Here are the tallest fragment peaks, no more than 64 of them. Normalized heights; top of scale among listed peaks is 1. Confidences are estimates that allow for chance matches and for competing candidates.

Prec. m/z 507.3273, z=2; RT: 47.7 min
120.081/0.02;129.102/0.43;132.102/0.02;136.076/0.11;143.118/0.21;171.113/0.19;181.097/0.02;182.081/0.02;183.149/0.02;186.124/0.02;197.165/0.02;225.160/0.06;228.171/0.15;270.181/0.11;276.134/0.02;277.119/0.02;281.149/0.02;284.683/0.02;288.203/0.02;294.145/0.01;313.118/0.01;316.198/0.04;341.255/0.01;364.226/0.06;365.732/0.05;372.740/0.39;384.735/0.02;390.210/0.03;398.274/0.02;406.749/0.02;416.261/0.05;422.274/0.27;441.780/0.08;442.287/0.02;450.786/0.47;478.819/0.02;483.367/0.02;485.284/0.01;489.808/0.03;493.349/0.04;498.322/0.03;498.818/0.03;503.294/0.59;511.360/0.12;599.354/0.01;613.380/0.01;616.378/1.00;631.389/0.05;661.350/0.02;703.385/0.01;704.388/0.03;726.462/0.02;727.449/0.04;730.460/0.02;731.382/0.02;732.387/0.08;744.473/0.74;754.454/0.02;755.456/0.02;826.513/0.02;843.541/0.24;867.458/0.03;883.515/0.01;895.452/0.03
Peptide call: GLVKLSQRI
Reliability: 99%
PTMs: none
Molecular formula: C45H84N14O12
Theoretical neutral mass: 1012.6393 Da
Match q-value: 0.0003
Protein's organism: Homo sapiens
Peaks accounted for:
616.378	y5
744.473	y6
503.294	y4
372.740	y6(2+)
422.274	y7(2+)
843.541	y7
143.118	a2
171.113	b2
228.171	internal VK
511.360	b5
270.181	b3
441.780	b8(2+)
364.226	y6-NH3(2+)
416.261	y3
493.349	b5-H2O
727.449	y6-NH3
498.818	precursor-NH3(2+)
498.322	precursor-H2O(2+)
478.819	y8(2+)
826.513	y7-NH3
398.274	b4
288.203	y2
132.102	y1
483.367	a5
599.354	y5-NH3
485.284	y4-H2O
341.255	internal LVK

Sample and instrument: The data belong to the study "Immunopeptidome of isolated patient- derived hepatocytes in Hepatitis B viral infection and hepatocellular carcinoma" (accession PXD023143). The sample under study is from Homo sapiens. Sample details: extract: HLA-I bound peptides (immunoprecipitation). The peptides under study were measured in the absence of a protease digestion step. The measurements used Orbitrap Fusion Lumos as the mass spectrometer and HCD for fragmentation.